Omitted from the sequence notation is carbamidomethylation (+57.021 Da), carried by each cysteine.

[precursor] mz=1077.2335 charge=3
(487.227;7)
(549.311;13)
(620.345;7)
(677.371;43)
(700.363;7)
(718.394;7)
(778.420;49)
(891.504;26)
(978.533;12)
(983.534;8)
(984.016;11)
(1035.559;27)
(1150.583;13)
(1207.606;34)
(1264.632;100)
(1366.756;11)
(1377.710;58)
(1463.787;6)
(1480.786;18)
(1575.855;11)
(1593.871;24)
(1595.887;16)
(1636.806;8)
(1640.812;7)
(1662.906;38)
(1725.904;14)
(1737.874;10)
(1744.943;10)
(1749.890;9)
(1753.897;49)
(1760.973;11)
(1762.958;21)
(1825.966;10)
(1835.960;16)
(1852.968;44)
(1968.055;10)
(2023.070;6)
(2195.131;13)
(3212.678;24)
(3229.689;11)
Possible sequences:
1. LAAAYNLLQHGITNLCVIGGDGSLTGANIFR	99%
Modifications: only the fixed ones | Chemical formula: C142H229N41O43S | Calculated monoisotopic mass: 3228.6714 Da | Precursor error: +2.3 ppm | Observed mass: 3228.679 Da
What each peak is: 549.31 (y4) | 620.35 (y5) | 677.37 (y6) | 700.36 (b7-NH3) | 778.42 (y7) | 891.50 (y8) | 978.53 (y9) | 983.53 (b18++) | 1035.56 (y10) | 1150.58 (y11) | 1207.61 (y12) | 1264.63 (y13) | 1366.76 (b13) | 1377.71 (y14) | 1480.79 (b14) | 1575.86 (b15-H2O) | 1593.87 (b15) | 1636.81 (y16) | 1725.90 (a16) | 1749.89 (y17) | 1753.90 (b16) | 1835.96 (b17-NH3) | 1852.97 (b17) | 2023.07 (b19) | 2195.13 (b21) | 3229.69 (precursor)

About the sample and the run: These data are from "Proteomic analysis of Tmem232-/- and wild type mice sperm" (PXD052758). Biological source: Mus musculus. Conditions of this sample: material: sperm from caudal epididymis; time: 8 weeks old; multiplexed genotypes: Tmem232 knockout and wild type. Digestion of the proteins employed trypsin. MS instrument: timsTOF Pro. Peaks come from MaxQuant's processed lists, in which most multiply charged fragments are given as 1+.